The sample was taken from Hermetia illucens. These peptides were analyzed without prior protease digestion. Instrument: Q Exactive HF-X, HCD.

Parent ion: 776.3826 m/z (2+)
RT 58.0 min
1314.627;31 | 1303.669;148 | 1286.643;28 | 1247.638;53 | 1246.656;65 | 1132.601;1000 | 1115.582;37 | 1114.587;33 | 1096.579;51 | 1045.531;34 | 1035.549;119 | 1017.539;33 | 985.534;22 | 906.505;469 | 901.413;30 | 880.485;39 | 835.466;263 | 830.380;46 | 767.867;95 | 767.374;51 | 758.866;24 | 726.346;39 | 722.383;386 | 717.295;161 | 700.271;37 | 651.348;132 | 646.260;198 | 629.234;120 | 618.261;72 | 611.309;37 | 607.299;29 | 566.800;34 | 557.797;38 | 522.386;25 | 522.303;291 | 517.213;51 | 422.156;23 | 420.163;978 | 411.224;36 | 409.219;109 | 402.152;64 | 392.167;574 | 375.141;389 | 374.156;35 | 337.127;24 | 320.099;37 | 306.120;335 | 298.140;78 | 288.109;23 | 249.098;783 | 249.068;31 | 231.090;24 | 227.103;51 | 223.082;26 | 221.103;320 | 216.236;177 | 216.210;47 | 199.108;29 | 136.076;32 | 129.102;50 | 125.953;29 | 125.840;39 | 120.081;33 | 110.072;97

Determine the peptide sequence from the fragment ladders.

The 2+ precursor ion, m/z 776.3826, has neutral mass 1550.751 Da.

In the y series, reading runs from the C-terminus and begins at water plus a proton (19.018):
y? 409.219: +390.201 = an unassigned stretch
y? 522.303: +113.084 = L/I
y? 651.348: +129.045 = E
y? 722.383: +71.035 = A
y? 835.466: +113.083 = L/I
y? 906.505: +71.039 = A
y? 1035.549: +129.044 = E
y? 1132.601: +97.052 = P
y? 1303.669: +171.068 = tentatively G + N, order unknown
Delta mass, final y ion to intact peptide (MH+): 248.09 = tentatively M(+15.99) + T, order unknown

b series read N-terminus first; origin at a proton (1.007):
b2 249.098: +248.091 = tentatively M(+15.99) + T, order unknown
b3 306.120: +57.022 = G
b4 420.163: +114.043 = N
b5 517.213: +97.050 = P
b6 646.260: +129.047 = E
b7 717.295: +71.035 = A
b8 830.380: +113.085 = L/I
b9 901.413: +71.033 = A

That gives [248.091 Da]GNPEALAEL[390.201 Da]; these steps do not settle the rest. L = Leu or Ile.

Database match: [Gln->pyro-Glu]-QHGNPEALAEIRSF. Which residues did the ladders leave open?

[Gln->pyro-Glu]-QH weighs 248.091, for the gap of 248.091.
RSF weighs 390.202, for the gap of 390.201.
Its calculated mass is 1550.748 Da, and the precursor gives 1550.751.

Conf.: firm
Fragment annotation: 1132.60: y10; 420.16: b4; 249.10: b2; 392.17: a4; 906.51: y8; 722.38: y6; 306.12: b3; 221.10: a2; 522.30: y4; 835.47: y7; 646.26: b6; 717.30: b7; 1303.67: y12; 651.35: y5; 629.23: b6-NH3; 1035.55: y9; 409.22: y3; 110.07: Imm-H; 767.87: prec-NH3++; 298.14: internal PEA; 618.26: a6; 402.15: b4-H2O; 227.10: internal PE; 517.21: b5; 767.37: prec-H2O++; 830.38: b8; 557.80: y10-H2O++; 1115.58: y10-NH3; 700.27: b7-NH3; 411.22: internal PEAL; 566.80: y10++; 120.08: Imm-F; 1017.54: y9-H2O; 1114.59: y10-H2O; 901.41: b9; 199.11: internal PE-CO; 1286.64: y12-NH3; 231.09: b2-H2O; 288.11: b3-H2O